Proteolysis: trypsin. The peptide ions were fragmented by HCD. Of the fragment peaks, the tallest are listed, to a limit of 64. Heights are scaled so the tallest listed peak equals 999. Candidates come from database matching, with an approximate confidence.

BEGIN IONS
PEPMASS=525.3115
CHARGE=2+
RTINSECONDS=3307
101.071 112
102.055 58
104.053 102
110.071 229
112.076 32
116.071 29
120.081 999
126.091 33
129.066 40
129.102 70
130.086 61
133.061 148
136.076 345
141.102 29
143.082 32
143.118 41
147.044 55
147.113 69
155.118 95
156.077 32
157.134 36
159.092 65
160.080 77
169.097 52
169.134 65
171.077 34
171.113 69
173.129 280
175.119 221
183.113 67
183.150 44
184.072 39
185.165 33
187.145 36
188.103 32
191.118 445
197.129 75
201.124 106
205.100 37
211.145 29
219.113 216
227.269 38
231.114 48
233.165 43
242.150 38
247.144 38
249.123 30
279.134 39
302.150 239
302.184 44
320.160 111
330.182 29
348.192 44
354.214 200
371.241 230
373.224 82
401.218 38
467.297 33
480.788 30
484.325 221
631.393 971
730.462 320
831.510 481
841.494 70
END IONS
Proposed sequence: AFTVFLPVR (0.99)
PTMs: none | Calculated monoisotopic mass: 1048.6070 Da | Mass error: +1.4 ppm | Cleavages seen: 6 of 8 | Precursor neutral mass: 1048.608 Da | Peptide ends: one end was not made by the enzyme | Order taken from the database: A1-F2, P7-V8
Assignments: 120.081 (Imm-F) | 169.134 (int(PV-28)) | 173.129 (int(TV-28)) | 175.119 (y1) | 183.113 (int(TV-18)) | 183.150 (int(LP-28)) | 191.118 (a2) | 197.129 (int(PV)) | 201.124 (int(TV)) | 211.145 (int(LP)) | 219.113 (b2) | 231.114 (int(FT-18)) | 247.144 (int(VF)) | 249.123 (int(FT)) | 302.150 (b3-18) | 320.160 (b3) | 330.182 (int(FTV-18)) | 348.192 (int(FTV)) | 354.214 (y3-17) | 371.241 (y3) | 401.218 (b4-18) | 467.297 (y4-17) | 480.788 (y8-18(2+)) | 484.325 (y4) | 631.393 (y5) | 730.462 (y6) | 831.510 (y7)